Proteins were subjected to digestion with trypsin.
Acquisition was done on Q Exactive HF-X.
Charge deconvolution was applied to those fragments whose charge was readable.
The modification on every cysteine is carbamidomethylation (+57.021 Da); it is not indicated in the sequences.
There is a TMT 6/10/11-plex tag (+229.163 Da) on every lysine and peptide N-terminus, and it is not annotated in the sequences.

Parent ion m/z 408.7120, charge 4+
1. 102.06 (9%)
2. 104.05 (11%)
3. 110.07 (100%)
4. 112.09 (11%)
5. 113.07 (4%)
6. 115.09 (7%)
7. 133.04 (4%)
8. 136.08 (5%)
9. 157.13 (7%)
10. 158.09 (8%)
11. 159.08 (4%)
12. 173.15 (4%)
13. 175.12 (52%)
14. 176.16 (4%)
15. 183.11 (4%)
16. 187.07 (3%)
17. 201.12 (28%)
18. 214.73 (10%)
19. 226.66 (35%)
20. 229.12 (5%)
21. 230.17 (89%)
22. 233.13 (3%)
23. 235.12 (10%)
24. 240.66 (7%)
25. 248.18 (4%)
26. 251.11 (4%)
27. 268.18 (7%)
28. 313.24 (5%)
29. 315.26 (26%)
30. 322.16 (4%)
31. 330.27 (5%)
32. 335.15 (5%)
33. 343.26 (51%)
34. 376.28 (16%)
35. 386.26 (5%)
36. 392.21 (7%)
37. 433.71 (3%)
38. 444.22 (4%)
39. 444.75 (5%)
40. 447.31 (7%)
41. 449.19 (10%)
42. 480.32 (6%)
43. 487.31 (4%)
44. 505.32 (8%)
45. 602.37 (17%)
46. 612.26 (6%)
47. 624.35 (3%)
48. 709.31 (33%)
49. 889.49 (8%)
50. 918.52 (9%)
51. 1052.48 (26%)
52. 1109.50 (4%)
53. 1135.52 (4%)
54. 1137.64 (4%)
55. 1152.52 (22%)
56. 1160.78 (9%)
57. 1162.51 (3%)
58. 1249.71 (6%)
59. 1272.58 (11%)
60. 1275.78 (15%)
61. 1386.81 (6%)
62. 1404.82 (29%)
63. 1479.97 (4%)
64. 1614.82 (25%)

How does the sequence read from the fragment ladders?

The neutral mass of the precursor (m/z 408.7120, 4+) is 1630.819 Da.

Series: y; read from: C-terminus; start: water plus a proton (19.018):
y1 175.12: +156.10 = R
y2 335.15: +160.03 = C(+57.02)
y3 449.19: +114.04 = N
y4 612.26: +163.07 = Y
y5 709.31: +97.05 = P
y ion 1152.52: +443.21 = an unread stretch
Spacing between the final y ion and MH+: 479.31 = a gap consistent with H + L/I, after taking off the terminal +229.16

b series from the N-terminal end, starting value H+ (1.007):
b1 343.26: +342.25 = L/I with the terminal +229.16
b2 480.32: +137.06 = H

These singly charged ions give only part of the sequence: LH[443.21]PYNCR. Each L may be isoleucine.

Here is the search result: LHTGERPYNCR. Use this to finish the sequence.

- TGER: calculated 443.213, observed 443.21
Its calculated mass is 1630.820 Da, and the precursor gives 1630.819.

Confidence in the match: 0.99
Fragment ions: 102.06 = immonium E; 110.07 = immonium H; 112.09 = immonium R-NH3; 133.04 = immonium C(cam); 136.08 = immonium Y; 158.09 = y1-NH3; 159.08 = TG internal; 175.12 = y1; 187.07 = GE internal; 230.17 = tag ion; 240.66 = b2++; 315.26 = a1; 335.15 = y2; 343.26 = b1; 444.22 = TGER internal; 449.19 = y3; 480.32 = b2; 612.26 = y4; 709.31 = y5; 1152.52 = y9